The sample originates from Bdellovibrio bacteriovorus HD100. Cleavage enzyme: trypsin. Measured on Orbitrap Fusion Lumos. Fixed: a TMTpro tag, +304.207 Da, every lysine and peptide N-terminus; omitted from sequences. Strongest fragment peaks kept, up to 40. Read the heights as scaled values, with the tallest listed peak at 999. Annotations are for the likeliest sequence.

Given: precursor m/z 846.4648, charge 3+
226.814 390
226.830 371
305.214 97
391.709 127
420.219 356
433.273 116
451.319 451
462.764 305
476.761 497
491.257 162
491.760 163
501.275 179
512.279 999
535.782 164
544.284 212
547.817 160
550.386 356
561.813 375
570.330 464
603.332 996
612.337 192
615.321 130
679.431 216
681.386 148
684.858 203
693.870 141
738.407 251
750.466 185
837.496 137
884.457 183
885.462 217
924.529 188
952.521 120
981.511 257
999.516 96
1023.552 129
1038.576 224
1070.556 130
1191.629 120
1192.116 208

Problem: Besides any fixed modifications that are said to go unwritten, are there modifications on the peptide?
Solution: No modifications to list.

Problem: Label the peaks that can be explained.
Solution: 451.319 y1 +K; 550.386 y2 +V; 679.431 y3 +E; 750.466 y4 +A; 837.496 y5 +S; 924.529 y6 +S; 462.764 y6 2+; 1038.576 y7 +N; 433.273 b1 +Q; 570.330 b2 +H; 391.709 b4 2+ +PD; 420.219 b5 2+ +G; 952.521 b6 +I; 476.761 b6 2+; 1023.552 b7 +A; 512.279 b7 2+; 561.813 b8 2+ +V; 612.337 b9 2+ +T; 693.870 b10 2+ +Y; 603.332 b9-H2O 2+; 684.858 b10-H2O 2+; 885.462 b14-H2O 2+; 305.214 tag ion

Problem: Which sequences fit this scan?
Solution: QHPDGIAVTYINSSAEVK, 99%

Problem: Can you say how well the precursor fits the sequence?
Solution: Calc. m/z 846.4667, error -2.2 ppm.